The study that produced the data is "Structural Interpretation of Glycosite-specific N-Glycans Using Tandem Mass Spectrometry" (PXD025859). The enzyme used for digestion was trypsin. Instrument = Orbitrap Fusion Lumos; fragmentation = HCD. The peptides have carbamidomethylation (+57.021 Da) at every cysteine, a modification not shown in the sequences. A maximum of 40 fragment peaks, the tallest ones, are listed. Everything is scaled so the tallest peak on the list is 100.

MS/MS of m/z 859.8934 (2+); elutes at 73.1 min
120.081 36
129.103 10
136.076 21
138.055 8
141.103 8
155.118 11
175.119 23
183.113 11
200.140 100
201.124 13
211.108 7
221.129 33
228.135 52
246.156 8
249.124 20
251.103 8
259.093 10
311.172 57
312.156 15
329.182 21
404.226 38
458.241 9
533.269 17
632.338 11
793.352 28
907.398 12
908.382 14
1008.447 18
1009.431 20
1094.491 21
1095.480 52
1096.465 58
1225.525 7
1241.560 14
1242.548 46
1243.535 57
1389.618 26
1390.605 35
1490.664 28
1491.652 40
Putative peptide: unknown
Neutral mass: 1717.772 Da